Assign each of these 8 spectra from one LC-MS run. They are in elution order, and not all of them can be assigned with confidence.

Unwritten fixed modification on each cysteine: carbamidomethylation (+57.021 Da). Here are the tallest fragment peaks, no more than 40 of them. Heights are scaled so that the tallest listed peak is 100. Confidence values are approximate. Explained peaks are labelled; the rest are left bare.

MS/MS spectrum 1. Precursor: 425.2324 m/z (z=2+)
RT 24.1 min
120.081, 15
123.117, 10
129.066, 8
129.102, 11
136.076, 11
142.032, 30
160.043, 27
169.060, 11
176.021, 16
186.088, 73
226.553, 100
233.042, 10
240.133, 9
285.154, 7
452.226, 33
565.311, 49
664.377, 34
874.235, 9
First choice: no peptide assigned

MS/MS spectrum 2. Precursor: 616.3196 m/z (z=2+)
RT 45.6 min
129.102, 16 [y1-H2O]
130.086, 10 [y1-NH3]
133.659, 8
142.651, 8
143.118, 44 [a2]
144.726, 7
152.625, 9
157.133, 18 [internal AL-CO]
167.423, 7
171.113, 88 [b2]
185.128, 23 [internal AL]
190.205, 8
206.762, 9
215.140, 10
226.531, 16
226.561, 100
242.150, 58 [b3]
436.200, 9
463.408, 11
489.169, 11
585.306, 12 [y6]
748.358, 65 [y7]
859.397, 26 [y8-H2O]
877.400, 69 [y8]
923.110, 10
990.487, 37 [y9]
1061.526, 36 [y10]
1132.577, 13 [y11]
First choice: VAALEYN[Ammonia-loss]GGNIK
How sure: 35%
Not ruled out: VAALEYNGGN[Ammonia-loss]IK 35%
The site of the modification is ambiguous.

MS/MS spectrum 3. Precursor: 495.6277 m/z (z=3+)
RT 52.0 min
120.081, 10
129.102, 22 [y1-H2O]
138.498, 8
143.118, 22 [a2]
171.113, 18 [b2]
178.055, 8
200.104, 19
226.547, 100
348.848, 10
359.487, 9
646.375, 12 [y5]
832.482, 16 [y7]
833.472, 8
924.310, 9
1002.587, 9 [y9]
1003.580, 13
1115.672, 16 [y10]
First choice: VAAQIGISVEELKK
How sure: 90%
Chemical formula: C66H117N17O21; Bonds covered: 5 of 13

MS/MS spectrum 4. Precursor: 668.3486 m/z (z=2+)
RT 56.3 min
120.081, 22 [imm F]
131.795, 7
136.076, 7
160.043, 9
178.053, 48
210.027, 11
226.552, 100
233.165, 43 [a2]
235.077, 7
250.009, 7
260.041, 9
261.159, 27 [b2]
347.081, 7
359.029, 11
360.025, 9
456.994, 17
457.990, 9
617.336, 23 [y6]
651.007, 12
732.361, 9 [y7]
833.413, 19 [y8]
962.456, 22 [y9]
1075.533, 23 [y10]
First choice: FIIETN[Deamidated]AGNTVR
How sure: 90%
Chemical formula: C58H94N16O20; Bonds covered: 5 of 11; Taxon: Fervidobacterium changbaicum

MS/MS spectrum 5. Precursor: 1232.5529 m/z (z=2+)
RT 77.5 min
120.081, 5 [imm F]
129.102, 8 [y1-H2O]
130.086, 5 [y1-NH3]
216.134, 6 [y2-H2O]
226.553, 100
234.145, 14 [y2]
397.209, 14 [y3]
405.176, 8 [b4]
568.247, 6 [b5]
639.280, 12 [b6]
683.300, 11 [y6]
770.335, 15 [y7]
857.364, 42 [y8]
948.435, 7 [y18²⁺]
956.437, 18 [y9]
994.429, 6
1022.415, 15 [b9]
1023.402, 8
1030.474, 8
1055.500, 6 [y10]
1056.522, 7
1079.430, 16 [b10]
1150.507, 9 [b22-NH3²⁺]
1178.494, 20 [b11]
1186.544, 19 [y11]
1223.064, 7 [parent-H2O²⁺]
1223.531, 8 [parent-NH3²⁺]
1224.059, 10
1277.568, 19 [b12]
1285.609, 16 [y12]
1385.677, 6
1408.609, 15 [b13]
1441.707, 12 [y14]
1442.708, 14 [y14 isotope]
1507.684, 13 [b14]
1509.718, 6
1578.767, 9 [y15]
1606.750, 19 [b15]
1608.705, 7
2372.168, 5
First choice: AAFDYAMDHGVVMVVSSGNDYSK isolated at M+1
How sure: 99%
Chemical formula: C107H159N27O36S2; Bonds covered: 15 of 22; Taxon: Fervidobacterium changbaicum

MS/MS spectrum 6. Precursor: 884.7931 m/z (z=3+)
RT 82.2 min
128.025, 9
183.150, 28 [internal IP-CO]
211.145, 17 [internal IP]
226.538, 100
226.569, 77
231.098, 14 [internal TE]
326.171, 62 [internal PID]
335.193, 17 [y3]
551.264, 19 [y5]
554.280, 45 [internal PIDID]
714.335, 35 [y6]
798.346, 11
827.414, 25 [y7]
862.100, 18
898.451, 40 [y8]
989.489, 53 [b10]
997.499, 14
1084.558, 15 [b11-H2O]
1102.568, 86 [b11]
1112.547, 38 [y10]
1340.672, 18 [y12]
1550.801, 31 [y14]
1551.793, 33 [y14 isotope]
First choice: KASAAQTTTEIPIDIDVALYTN[Deamidated]STK
How sure: 90%
Chemical formula: C115H190N28O43; Bonds covered: 9 of 24; Taxon: Fervidobacterium changbaicum

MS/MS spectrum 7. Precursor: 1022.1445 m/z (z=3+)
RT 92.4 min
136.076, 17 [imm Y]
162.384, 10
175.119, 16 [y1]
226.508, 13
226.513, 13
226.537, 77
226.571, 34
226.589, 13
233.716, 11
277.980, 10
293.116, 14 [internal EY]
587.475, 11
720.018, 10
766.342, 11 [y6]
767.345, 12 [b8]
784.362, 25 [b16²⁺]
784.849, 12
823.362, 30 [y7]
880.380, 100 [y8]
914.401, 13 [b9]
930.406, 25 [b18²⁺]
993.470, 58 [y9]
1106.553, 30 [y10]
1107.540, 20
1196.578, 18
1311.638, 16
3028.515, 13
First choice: TDAN[Deamidated]GVAHFPAIDAGEYEVIIGGPDSYER
How sure: 80%

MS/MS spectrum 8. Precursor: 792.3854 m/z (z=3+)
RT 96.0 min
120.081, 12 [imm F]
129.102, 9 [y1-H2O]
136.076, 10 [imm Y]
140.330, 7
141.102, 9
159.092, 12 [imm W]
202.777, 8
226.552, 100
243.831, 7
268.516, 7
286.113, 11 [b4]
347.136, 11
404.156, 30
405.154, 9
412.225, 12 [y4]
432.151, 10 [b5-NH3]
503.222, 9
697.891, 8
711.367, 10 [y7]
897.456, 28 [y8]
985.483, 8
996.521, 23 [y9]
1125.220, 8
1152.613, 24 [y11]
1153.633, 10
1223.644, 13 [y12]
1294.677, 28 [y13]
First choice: GGNGYVGDDFVAAGVVWAVEHGAK
How sure: 90%
Chemical formula: C107H155N29O33; Bonds covered: 8 of 23; Taxon: Fervidobacterium changbaicum

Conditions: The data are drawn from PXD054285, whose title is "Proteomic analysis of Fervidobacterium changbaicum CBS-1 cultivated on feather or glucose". Species: Fervidobacterium changbaicum. Comparative shotgun proteomics of the thermophilic bacterium Fervidobacterium changbaicum CBS-1 grown anaerobically on chicken feather or glucose as sole carbon source. Cellular proteome and exoproteome were analysed to find enzymes involved in feather keratin degradation. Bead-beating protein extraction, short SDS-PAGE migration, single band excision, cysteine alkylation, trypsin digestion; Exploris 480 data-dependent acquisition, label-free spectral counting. Recorded for this sample: strain: CBS-1; genome: CP026721. Enzyme: trypsin. Mass spectrometer used: Orbitrap Exploris 480.